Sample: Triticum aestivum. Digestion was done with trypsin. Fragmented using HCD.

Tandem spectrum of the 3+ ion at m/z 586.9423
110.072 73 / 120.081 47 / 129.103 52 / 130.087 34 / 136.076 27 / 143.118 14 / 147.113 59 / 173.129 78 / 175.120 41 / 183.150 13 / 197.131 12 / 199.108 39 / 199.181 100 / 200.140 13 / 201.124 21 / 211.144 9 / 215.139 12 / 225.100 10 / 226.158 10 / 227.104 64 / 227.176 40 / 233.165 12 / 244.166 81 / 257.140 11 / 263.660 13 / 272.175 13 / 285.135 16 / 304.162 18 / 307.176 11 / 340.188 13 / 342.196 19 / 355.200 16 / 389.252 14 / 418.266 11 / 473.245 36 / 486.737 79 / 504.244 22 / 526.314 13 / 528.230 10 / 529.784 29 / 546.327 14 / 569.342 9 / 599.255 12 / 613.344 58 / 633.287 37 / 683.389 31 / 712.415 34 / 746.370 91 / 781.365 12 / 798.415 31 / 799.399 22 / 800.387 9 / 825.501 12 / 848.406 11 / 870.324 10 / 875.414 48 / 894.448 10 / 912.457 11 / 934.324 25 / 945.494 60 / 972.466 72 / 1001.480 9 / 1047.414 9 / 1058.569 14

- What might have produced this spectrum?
  HFEM[Oxidation]EDELVSHITR (confidence 99%)

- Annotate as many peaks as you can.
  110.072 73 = Imm-H / 120.081 47 = Imm-F / 129.103 52 = n/a / 130.087 34 = n/a / 136.076 27 = n/a / 143.118 14 = n/a / 147.113 59 = n/a / 173.129 78 = n/a / 175.120 41 = y1 / 183.150 13 = n/a / 197.131 12 = n/a / 199.108 39 = n/a / 199.181 100 = n/a / 200.140 13 = n/a / 201.124 21 = n/a / 211.144 9 = n/a / 215.139 12 = n/a / 225.100 10 = n/a / 226.158 10 = n/a / 227.104 64 = n/a / 227.176 40 = n/a / 233.165 12 = n/a / 244.166 81 = n/a / 257.140 11 = a2 / 263.660 13 = y4^2+ / 272.175 13 = n/a / 285.135 16 = b2 / 304.162 18 = n/a / 307.176 11 = y5^2+ / 340.188 13 = n/a / 342.196 19 = n/a / 355.200 16 = n/a / 389.252 14 = y3 / 418.266 11 = n/a / 473.245 36 = n/a / 486.737 79 = n/a / 504.244 22 = n/a / 526.314 13 = y4 / 528.230 10 = n/a / 529.784 29 = n/a / 546.327 14 = n/a / 569.342 9 = n/a / 599.255 12 = n/a / 613.344 58 = y5 / 633.287 37 = n/a / 683.389 31 = n/a / 712.415 34 = y6 / 746.370 91 = n/a / 781.365 12 = n/a / 798.415 31 = n/a / 799.399 22 = n/a / 800.387 9 = n/a / 825.501 12 = y7 / 848.406 11 = n/a / 870.324 10 = n/a / 875.414 48 = n/a / 894.448 10 = n/a / 912.457 11 = n/a / 934.324 25 = b7 / 945.494 60 = n/a / 972.466 72 = n/a / 1001.480 9 = n/a / 1047.414 9 = b8 / 1058.569 14 = n/a
Probably co-isolated: LLFDHQASLK, charge 2, m/z 586.33; its peaks: y1 147.113, b2 227.176, y4 418.266, y5 546.327, y6 683.389, y7 798.415, b8 912.457, y9 1058.569